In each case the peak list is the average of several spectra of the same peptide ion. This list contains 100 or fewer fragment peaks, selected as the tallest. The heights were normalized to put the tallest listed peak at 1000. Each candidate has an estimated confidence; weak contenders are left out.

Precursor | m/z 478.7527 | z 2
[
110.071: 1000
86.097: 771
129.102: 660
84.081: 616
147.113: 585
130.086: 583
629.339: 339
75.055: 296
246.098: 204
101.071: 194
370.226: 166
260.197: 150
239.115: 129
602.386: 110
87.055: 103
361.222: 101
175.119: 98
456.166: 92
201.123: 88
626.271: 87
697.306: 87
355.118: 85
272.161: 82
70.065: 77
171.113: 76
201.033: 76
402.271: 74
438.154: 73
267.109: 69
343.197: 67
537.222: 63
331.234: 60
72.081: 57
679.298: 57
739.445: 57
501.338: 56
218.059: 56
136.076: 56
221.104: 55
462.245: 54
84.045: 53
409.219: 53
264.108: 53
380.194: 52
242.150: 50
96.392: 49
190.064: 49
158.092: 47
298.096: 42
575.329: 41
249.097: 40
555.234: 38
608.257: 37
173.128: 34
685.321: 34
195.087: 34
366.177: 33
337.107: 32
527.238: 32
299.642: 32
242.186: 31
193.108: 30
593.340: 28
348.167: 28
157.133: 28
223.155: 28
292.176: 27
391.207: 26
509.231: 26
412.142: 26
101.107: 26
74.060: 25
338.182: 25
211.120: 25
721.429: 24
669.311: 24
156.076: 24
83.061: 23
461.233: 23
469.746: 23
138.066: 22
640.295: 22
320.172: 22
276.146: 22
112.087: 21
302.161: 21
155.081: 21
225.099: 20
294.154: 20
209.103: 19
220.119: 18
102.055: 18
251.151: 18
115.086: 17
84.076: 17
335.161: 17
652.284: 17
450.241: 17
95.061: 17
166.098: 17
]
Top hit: GC(+57.02)HTVAALK
Confidence: 99%
Molecular formula: C40H69N13O12S
Share of listed intensity explained: 71%
Bonds covered: 8 of 8
Organism: Escherichia coli
Interpreted peaks: {"y1": 147.113, "y2": 260.197, "y3": 331.234, "y4": 402.271, "y5": 501.338, "y6": 602.386, "y7": 739.445, "y7 2+": 370.226, "y8 2+": 450.241, "b2": 218.059, "b3": 355.118, "b4": 456.166, "b5": 555.234, "b6": 626.271, "b7": 697.306, "y1-H2O": 129.102, "y1-NH3": 130.086, "y2-H2O": 242.186, "y7-H2O": 721.429, "y7-H2O 2+": 361.222, "b3-H2O": 337.107, "b4-H2O": 438.154, "b5-H2O": 537.222, "b6-H2O": 608.257, "b7-H2O": 679.298, "a2": 190.064, "a5": 527.238, "a7": 669.311, "prec-H2O 2+": 469.746, "int VA": 171.113, "int TV-CO": 173.128, "int TV": 201.123, "int HT-CO": 211.120, "int HT-H2O": 221.104, "int HT": 239.115, "int VAA": 242.150, "int TVA": 272.161, "int C(+57.02)H": 298.096, "int HTV-H2O": 320.172, "int HTV": 338.182, "int TVAA": 343.197, "int HTVA": 409.219, "imm(V)": 72.081, "imm(T)": 74.060, "imm(K-NH3)": 84.081, "imm(L/I)": 86.097, "imm(K)": 101.107, "imm(H)": 110.071}

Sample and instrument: Taxonomy: Escherichia coli. Fragmentation by HCD.